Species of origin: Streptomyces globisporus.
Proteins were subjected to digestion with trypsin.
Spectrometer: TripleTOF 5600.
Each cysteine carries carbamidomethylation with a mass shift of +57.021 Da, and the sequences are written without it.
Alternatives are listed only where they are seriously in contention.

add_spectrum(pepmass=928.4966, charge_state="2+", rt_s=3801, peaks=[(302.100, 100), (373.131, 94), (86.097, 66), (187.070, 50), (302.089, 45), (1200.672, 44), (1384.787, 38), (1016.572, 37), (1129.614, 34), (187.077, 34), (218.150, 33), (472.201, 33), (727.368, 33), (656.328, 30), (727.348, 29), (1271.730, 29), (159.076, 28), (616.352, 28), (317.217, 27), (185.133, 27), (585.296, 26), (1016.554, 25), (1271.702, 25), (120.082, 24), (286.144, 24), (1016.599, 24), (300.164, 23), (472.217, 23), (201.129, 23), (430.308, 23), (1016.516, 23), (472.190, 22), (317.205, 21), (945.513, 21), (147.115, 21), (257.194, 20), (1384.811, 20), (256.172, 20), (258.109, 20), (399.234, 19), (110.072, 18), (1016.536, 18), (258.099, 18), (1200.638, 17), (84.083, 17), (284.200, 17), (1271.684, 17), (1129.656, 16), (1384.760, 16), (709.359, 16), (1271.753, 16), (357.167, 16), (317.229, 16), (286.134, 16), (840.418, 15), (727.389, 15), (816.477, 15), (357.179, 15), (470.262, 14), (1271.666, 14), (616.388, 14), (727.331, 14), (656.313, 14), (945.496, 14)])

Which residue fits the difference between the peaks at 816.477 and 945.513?
Gap: 129.036 | Match: glutamate (E) | Residue mass: 129.043

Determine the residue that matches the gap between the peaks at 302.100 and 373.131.
Measured gap 71.031 versus residue mass 71.037: a match to alanine (A).

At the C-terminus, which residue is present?
Lysine, written K.

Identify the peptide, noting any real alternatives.
DADAVLAALAETVGEIVAK, probability 0.99

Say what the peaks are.
86.097 imm(L/I)
147.115 y1+
159.076 a2+
187.070 b2+
218.150 y2+
258.109 internal ADA
284.200 internal AVL
302.100 b3+
317.217 y3+
357.179 internal ADAV
373.131 b4+
430.308 y4+
472.201 b5+
585.296 b6+
656.328 b7+
709.359 b8-H2O+
727.368 b8+
816.477 y8+
945.513 y9+
1016.554 y10+
1129.656 y11+
1200.672 y12+
1271.730 y13+
1384.811 y14+

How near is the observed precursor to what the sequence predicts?
Error -8.2 ppm vs. calculated m/z 928.5042.

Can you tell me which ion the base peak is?
You are looking at b3+ at m/z 302.100, which corresponds to the first 3 residues (DAD), charge 1+.

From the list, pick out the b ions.
b2, b3, b4, b5, b6, b7 and b8.